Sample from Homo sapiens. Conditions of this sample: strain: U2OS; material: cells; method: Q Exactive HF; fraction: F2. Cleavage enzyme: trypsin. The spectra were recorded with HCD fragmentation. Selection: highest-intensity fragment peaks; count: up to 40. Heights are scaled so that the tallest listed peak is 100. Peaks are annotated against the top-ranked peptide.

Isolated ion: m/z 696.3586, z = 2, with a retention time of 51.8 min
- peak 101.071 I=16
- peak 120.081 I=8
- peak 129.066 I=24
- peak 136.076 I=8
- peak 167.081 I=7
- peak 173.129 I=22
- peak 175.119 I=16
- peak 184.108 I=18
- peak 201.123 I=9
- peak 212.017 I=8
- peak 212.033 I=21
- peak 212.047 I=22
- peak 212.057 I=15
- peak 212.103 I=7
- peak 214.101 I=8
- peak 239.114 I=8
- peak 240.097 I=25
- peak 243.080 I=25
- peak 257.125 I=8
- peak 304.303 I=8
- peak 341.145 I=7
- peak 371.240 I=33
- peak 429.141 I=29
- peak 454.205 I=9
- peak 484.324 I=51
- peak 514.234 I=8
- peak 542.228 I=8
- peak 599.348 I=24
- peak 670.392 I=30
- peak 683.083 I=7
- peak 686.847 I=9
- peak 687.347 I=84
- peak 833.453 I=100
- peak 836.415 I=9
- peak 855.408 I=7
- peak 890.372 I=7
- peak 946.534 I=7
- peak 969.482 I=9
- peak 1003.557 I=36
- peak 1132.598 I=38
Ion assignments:
- 101.071: a1
- 136.076: Y immonium
- 175.119: y1
- 243.080: b2-NH3
- 371.240: y3
- 429.141: b4-NH3
- 484.324: y4
- 542.228: b5-NH3
- 599.348: y5
- 670.392: y6
- 687.347: parent-H2O 2+
- 833.453: y7
- 890.372: b8-H2O
- 946.534: y8
- 1003.557: y9
- 1132.598: y10
Best candidate: QMEGIYADIPVR
Match probability: 99%
Theoretical neutral mass: 1390.6915 Da
Error: +8.0 ppm
Matched intensity: 64%
Bonds covered: 9 of 11
Source protein: Nuclear prelamin A recognition factor (NARF, Q9UHQ1)
Residues: 399-410
Taxon: Homo sapiens
Measured neutral mass: 1390.703 Da